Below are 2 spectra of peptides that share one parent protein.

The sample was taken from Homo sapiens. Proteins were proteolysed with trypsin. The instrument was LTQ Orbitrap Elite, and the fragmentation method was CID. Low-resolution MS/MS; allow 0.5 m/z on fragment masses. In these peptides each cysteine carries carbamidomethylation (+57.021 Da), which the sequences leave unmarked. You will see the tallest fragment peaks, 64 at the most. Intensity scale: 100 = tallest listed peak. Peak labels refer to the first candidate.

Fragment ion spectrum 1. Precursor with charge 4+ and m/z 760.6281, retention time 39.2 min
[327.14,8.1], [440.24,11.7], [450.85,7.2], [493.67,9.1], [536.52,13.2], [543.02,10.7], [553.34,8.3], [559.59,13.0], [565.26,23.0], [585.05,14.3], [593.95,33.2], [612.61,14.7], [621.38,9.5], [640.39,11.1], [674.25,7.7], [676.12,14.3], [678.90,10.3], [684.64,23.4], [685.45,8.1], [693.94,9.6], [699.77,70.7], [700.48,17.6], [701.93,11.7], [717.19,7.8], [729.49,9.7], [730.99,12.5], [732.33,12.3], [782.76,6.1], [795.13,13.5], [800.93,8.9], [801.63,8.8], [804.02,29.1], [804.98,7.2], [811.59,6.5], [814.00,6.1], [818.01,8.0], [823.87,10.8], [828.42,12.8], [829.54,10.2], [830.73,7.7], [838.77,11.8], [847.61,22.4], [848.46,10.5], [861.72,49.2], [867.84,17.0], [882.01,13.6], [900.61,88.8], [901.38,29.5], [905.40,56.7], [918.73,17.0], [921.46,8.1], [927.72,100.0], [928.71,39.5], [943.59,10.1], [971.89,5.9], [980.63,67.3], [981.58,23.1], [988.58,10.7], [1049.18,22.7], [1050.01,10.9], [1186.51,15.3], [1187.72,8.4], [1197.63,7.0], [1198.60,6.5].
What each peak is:
327.14: y3
440.24: y4
553.34: y5
640.39: y6
828.42: y8
988.58: y9
1186.51: y11
593.95: y11^2+
674.25: y12^2+
717.19: y13^2+
676.12: b12^2+
804.02: b14^2+
847.61: b15^2+
927.72: b16^2+
800.93: b21^3+
905.40: b24^3+
811.59: y8-NH3
730.99: b13-H2O^2+
900.61: y16-H2O^2+ or y24-H2O^3+
Match: KGHVLFRPTVSQQQSCPTCSTSLLNGH
Estimated confidence: 0.99
Other candidates: none

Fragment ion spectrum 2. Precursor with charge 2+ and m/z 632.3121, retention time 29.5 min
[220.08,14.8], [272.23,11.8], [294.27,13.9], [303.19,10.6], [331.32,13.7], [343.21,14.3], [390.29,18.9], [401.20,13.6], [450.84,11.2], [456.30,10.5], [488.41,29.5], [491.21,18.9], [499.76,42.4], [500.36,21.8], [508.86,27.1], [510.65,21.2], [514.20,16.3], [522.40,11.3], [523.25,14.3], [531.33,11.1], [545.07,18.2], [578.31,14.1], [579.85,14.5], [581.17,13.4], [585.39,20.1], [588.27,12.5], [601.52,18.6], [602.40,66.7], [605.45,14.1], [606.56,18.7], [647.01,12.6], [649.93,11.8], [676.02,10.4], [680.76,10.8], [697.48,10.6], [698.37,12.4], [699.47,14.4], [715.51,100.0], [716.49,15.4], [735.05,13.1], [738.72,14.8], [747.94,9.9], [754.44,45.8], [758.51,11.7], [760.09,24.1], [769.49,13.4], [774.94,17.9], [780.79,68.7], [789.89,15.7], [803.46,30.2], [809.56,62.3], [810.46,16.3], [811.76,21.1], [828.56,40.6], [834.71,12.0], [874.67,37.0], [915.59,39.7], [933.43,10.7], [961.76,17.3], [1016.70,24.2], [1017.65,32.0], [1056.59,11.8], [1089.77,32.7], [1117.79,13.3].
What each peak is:
294.27: y2
488.41: y4
602.40: y5
715.51: y6
828.56: y7
915.59: y8
1016.70: y9
508.86: y9^2+
585.39: y5-NH3
531.33: b5-H2O
758.51: b7-H2O
220.08: a2
716.49: y6 isotope
Match: CSTSLLNGHFK
Estimated confidence: 0.99
Other candidates: none

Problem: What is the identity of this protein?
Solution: Inter-alpha-trypsin inhibitor heavy chain H1 (ITIH1, P19827).

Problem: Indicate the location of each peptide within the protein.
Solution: KGHVLFRPTVSQQQSCPTCSTSLLNGH (229-255), CSTSLLNGHFK (247-257).

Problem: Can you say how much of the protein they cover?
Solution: The sequence coverage is 29 of 911 residues, equal to 3%.